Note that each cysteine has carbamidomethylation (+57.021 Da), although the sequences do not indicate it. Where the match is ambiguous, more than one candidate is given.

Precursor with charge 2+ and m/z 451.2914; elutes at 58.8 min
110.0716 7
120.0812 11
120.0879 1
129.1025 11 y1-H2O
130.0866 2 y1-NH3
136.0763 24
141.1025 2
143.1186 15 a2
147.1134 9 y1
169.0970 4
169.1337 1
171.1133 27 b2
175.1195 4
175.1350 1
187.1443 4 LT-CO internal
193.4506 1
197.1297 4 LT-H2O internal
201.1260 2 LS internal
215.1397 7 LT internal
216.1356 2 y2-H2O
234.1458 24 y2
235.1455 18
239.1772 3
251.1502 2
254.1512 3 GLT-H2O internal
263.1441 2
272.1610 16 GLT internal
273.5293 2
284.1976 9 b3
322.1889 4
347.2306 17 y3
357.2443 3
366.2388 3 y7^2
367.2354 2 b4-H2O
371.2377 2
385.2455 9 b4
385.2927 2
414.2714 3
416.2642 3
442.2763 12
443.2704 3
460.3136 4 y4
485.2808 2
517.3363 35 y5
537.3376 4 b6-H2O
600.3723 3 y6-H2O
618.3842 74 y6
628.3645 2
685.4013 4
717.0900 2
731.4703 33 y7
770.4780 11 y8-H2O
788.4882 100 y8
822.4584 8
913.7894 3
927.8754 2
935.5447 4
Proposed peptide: LGLTGLLSK [0.99]
Mods: none | Chemical formula: C41H76N10O12 | Monoisotopic mass: 900.5644 Da | Backbone bonds with an ion: 8 of 8 | Protein match: Signal-regulatory protein delta (SIRPD, Q9H106) | Residues the ladder does not order: none

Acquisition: This one is from Homo sapiens. Which fragmentation method? HCD.